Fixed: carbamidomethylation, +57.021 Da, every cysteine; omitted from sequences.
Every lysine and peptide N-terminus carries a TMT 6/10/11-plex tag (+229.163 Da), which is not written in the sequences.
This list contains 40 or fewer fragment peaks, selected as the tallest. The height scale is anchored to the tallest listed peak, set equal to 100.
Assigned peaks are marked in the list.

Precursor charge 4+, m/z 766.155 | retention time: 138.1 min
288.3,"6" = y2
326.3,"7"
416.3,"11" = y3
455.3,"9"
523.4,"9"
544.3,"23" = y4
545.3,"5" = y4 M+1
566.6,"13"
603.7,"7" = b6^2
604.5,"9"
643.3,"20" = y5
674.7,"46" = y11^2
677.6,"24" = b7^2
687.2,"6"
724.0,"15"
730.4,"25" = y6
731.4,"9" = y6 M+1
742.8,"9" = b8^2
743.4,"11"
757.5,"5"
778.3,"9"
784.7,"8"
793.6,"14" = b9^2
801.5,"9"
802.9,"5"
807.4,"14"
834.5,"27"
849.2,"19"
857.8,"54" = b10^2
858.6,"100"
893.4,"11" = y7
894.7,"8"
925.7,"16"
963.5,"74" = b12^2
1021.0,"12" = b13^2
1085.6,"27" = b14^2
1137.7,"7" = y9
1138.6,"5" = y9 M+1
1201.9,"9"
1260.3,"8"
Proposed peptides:
  KDYEVLFMTEPIDEYSVQQLR: 99%
PTMs: only the fixed ones
Molecular formula: C133[13C]8H219N29[15N]2O42S
Cleavages seen: 13 of 20
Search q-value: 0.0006
Observed mass: 3060.591 Da
Order taken from the database: K1-L6, P11-I12, L20-R21

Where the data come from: The sample is from Paratrimastix pyriformis. Conditions of this sample: material: cells; tmt channels: differential centrifugation subcellular fractions (LOPIT). The digestion used trypsin. Peptides were fragmented with CID and the spectra were recorded on Orbitrap Fusion. Expect fragment mass errors of up to 0.5 m/z.